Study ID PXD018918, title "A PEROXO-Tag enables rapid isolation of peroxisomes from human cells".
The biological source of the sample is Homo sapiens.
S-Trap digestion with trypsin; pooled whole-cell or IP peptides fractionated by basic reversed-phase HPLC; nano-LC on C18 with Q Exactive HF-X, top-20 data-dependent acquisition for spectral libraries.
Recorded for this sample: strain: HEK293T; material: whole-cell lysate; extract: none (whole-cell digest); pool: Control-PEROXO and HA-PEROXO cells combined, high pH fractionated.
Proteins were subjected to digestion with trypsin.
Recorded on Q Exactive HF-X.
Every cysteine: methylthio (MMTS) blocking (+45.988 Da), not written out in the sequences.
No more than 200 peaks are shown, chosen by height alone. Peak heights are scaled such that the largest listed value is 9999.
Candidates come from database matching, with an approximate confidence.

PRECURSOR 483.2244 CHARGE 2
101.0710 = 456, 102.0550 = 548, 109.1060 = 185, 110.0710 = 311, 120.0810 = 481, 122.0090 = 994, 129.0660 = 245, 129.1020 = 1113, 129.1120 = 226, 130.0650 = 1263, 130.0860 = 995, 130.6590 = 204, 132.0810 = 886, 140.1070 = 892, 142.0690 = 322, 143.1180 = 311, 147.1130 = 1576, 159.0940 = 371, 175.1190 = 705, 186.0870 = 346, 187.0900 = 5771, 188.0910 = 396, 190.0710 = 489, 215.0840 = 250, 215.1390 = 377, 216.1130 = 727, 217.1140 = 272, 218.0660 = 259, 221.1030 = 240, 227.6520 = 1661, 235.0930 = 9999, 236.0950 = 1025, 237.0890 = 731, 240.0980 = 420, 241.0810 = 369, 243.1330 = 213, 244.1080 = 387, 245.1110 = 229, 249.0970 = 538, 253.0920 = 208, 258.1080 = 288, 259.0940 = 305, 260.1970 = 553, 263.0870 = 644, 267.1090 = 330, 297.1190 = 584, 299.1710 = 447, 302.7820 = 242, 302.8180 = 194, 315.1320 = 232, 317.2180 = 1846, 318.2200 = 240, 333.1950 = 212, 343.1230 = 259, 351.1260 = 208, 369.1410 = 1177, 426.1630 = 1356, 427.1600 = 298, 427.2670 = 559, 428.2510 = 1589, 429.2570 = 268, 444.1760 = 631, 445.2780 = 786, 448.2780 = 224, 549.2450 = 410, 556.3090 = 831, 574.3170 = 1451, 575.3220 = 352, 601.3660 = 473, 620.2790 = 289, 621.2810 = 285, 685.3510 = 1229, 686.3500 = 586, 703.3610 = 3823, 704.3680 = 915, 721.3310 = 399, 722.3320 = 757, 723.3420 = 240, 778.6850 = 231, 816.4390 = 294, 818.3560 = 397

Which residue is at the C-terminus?
Lysine, i.e. K.

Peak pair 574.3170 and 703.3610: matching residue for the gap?
It works out to 129.0440, which fits glutamate (E) (residue mass 129.0426).

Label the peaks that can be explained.
147.1130 y1
260.1970 y2
317.2180 y3
445.2780 y4
574.3170 y5
703.3610 y6
816.4390 y7
263.0870 b2
129.1020 y1-H2O
130.0860 y1-NH3
427.2670 y4-H2O
428.2510 y4-NH3
556.3090 y5-H2O
685.3510 y6-H2O
122.0090 a1
235.0930 a2
186.0870 QG internal
215.1390 LE-CO internal
240.0980 EQ-H2O internal
241.0810 EE-H2O internal
243.1330 LE internal
258.1080 EQ internal
259.0940 EE internal
297.1190 EQG-H2O internal
299.1710 QGL internal
315.1320 EQG internal
101.0710 immonium Q
102.0550 immonium E
236.0950 a2 M+1
318.2200 y3 M+1
429.2570 y4-NH3 M+1
575.3220 y5 M+1
686.3500 y6-H2O M+1
704.3680 y6 M+1

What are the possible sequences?
CLEEQGLK
Estimated confidence: confident
Runners-up: none

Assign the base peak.
That peak, m/z 235.0930, is a2: the first 2 residues (CL), charge 1+, minus CO.